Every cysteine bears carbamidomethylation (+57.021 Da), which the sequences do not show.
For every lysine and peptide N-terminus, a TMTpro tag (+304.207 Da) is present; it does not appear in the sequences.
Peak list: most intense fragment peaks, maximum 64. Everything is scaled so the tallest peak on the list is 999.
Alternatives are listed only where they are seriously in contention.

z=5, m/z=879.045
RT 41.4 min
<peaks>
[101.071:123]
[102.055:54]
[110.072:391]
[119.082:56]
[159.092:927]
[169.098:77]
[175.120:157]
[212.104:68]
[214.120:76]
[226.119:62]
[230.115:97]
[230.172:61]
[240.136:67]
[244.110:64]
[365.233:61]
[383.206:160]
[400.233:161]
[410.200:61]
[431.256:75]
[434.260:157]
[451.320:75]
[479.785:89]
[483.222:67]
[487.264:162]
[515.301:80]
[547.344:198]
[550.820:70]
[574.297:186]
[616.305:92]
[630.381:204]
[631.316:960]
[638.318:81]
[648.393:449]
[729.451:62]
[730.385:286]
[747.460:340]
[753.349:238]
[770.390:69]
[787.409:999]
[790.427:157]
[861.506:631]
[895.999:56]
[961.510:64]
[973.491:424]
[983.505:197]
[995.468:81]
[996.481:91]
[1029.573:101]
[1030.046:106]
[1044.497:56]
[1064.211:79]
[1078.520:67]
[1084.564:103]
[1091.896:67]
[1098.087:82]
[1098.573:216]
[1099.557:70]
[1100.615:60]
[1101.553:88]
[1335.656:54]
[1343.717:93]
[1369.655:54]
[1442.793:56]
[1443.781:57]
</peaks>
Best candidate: ELTVNPAAAGDVHPIMHHPPSQIDDLETQWGVGSSPQR (confidence 99%)
Molecular formula: C185[13C]7H297N53[15N]2O61S
Cleavages seen: 18 of 37
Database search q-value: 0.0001
From protein: Kinesin-like protein KIF2A (Kif2a, P28740)
Species: Mus musculus
Precursor neutral mass: 4390.189 Da
Assignments: 787.409 = y8, 631.316 = y6, 159.092 = immonium W, 861.506 = b5, 648.393 = b3, 973.491 = y9, 110.072 = immonium H, 747.460 = b4, 730.385 = y7, 630.381 = b3-18, 547.344 = b2, 574.297 = y5, 487.264 = y4, 400.233 = y3, 383.206 = y3-17, 434.260 = b1, 175.120 = y1, 790.427 = b13^2, 101.071 = immonium Q, 230.115 = int(TQ), 1343.717 = b11, 616.305 = int(PIMHH), 1101.553 = y10, 1098.087 = b18^2, 638.318 = int(PPSQID), 169.098 = int(PA), 214.120 = int(VN), 770.390 = y8-17, 212.104 = int(NP), 240.136 = int(PAA), 483.222 = int(PAAAGD), 244.110 = int(WG), 226.119 = int(PQ), 729.451 = b4-18, 1442.793 = b12, 102.055 = immonium E

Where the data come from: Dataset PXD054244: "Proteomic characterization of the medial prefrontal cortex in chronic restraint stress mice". Species: Mus musculus. Sample details: material: medial prefrontal cortex. The digesting enzyme was trypsin. MS/MS acquired on Orbitrap Fusion Lumos.